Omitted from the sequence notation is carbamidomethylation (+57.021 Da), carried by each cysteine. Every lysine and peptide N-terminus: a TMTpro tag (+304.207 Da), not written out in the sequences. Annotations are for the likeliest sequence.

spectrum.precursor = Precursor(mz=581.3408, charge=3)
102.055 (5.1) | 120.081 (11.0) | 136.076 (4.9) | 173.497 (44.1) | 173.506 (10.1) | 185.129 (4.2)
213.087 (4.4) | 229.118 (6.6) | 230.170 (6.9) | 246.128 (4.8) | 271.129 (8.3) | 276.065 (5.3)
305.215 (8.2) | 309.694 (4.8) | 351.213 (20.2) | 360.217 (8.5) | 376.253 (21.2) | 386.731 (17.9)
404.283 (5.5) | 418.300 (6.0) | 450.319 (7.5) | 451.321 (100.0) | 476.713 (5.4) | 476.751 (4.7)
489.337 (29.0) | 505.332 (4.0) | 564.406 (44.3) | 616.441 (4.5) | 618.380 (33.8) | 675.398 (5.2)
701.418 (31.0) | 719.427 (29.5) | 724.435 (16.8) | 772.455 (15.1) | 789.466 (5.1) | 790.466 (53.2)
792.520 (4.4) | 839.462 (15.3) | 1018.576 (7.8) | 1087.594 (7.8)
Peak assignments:
y1	451.321
y2	564.406
y3	724.435
y4	839.462
b1	376.253
b2	489.337
b3	618.380
b4	719.427
b5	790.466
b7	1018.576
b4-H2O	701.418
b5-H2O	772.455
int AL	185.129
int LD	229.118
int DC	276.065
imm. E	102.055
cleaved tag	305.215
Peptide matches:
1. AIETALDCLK 99%
Mods: only the fixed ones
Elemental formula: C64[13C]14H134N14[15N]4O23S
Monoisotopic mass: 1740.9941 Da
Intensity explained: 67%
Backbone bonds with an ion: 9 of 9
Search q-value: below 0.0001
Organism: Mus musculus
Precursor neutral mass: 1741.001 Da

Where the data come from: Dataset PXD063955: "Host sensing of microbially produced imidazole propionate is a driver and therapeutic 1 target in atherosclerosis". The sample was taken from Mus musculus. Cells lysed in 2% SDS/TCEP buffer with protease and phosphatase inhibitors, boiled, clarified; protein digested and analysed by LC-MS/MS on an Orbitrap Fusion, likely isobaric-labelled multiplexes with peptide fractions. The digest was prepared with trypsin. MS instrument: Orbitrap Fusion | fragmentation: HCD.